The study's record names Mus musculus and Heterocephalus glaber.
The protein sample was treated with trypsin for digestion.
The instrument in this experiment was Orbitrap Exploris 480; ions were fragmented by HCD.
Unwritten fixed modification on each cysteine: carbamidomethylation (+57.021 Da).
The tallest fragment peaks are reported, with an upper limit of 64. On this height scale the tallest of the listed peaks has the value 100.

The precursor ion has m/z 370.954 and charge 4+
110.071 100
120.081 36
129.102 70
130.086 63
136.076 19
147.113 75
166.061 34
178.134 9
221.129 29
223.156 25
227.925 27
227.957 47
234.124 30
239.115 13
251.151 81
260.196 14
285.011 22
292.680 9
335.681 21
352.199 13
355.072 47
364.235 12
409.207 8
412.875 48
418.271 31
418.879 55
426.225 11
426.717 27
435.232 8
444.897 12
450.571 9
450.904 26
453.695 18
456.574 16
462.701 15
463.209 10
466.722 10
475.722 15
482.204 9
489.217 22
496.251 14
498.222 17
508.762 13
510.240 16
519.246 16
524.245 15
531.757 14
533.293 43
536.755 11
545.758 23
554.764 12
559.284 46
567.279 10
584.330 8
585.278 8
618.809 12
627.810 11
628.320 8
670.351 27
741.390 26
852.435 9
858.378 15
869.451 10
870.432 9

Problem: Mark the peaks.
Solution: 147.113 -> y1 +K; 260.196 -> y2 +I; 418.271 -> y4 +SA; 533.293 -> y5 +D; 670.351 -> y6 +H; 335.681 -> y6^2; 741.390 -> y7 +A; 869.451 -> y8 +Q; 435.232 -> y8^2; 508.762 -> y9^2 +F; 559.284 -> y10^2 +T; 627.810 -> y11^2 +H; 418.879 -> y11^3; 456.574 -> y12^3 +L; 364.235 -> b3 +LLH; 129.102 -> y1-18; 130.086 -> y1-17; 852.435 -> y8-17; 426.225 -> y8-18^2; 426.717 -> y8-17^2; 618.809 -> y11-18^2; 567.279 -> b10-17^2; 223.156 -> int. LH-28; 239.115 -> int. HT; 251.151 -> int. LH; 352.199 -> int. LHT; 110.071 -> Imm-H; 120.081 -> Imm-F

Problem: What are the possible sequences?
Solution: {"LLHTFQAHDSAIK": "95%"}

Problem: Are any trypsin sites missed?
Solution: It has none.

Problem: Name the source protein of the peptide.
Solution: DmX-like protein 2 (GW7_04224, G5C9E0, Heterocephalus glaber), residues 2992 to 3004 (not unique: other genes encoding it, 2).